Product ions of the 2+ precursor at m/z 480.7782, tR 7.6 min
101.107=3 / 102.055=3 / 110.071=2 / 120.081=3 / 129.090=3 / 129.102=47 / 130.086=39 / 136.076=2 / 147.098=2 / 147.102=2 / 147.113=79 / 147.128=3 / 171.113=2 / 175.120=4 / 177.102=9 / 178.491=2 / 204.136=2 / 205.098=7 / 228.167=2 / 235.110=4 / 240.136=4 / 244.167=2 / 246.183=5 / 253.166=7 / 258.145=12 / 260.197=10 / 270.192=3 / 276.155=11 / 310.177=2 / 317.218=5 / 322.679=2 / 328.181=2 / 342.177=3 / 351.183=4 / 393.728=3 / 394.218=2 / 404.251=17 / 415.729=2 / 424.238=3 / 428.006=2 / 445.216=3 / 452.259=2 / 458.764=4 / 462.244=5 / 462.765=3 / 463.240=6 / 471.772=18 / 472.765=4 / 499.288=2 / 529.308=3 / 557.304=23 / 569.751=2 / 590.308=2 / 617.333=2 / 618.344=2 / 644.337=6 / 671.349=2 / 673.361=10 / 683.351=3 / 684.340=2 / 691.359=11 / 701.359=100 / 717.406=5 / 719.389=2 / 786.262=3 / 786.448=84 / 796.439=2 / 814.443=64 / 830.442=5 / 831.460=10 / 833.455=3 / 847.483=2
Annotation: {"immonium K": 101.107, "immonium E": 102.055, "y1-H2O": 129.102, "y1-NH3": 130.086, "y1": 147.113, "GI internal": 171.113, "b2-NH3": 253.166, "y5-H2O 2+": 258.145, "y2": 260.197, "b2": 270.192, "y3": 317.218, "b7-H2O 2+": 342.177, "b7 2+": 351.183, "y4": 404.251, "y8 2+": 424.238, "prec-H2O 2+": 471.772, "a5": 529.308, "b5": 557.304, "y6": 590.308, "b6": 644.337, "a7": 673.361, "b7-H2O": 683.351, "y7": 691.359, "b7": 701.359, "a8": 786.448, "b8-H2O": 796.439, "b8": 814.443, "y8-NH3": 830.442}
Suggested sequence: IRTGESGIK (0.99)
Mods: none
Calculated mass: 959.5400 Da
Matched intensity: 80%
Bond coverage: 7 of 8
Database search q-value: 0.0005
Precursor neutral mass: 959.542 Da

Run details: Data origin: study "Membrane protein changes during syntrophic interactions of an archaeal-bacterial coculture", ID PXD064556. Organisms in this study: Nitratidesulfovibrio vulgaris str. Hildenborough and Methanococcus maripaludis S2. Recorded for this sample: treatment: monoculture; material: whole cells; medium: CCMA medium, anaerobic, 37 °C; time: stationary phase. Enzymatic digestion was performed using trypsin. Peptides were fragmented with HCD and the spectra were recorded on Orbitrap Exploris 480.